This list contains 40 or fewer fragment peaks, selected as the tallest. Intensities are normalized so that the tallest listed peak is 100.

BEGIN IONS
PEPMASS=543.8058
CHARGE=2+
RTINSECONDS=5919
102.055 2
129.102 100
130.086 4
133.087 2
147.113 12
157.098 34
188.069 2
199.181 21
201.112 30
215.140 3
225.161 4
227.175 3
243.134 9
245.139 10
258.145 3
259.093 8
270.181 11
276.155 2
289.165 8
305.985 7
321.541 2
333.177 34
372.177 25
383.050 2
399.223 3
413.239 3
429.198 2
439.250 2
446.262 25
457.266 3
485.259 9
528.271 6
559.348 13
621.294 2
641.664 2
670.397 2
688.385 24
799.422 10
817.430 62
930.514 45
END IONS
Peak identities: imm(E) at 102.055, a1 at 129.102, y1-NH3 at 130.086, y1 at 147.113, b1 at 157.098, int(II-CO) at 199.181, int(IE-CO) at 215.140, int(II) at 227.175, int(IE) at 243.134, y2-H2O at 258.145, int(EE) at 259.093, b2 at 270.181, y2 at 276.155, y3 at 333.177, int(IEE) at 372.177, b3 at 399.223, int(EIIG) at 413.239, y4 at 446.262, int(IEEI) at 485.259, b4 at 528.271, y5 at 559.348, y6 at 688.385, y7-H2O at 799.422, y7 at 817.430, y8 at 930.514
Peptide call: (carb)-IIEEIIGEK, probability 85%
Formula: C48H83N11O17; Monoisotopic mass: 1085.5968 Da; Precursor mass error: +0.2 ppm; Bonds covered: 8 of 8; Species: Clostridioides difficile; Observed mass: 1085.597 Da; Order taken from the database: none

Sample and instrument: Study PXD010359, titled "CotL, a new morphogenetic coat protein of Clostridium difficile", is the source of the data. Material from Clostridioides difficile 630 was analysed. Proteins were digested with trypsin. Fragmentation was carried out by HCD, with Q Exactive HF as the instrument.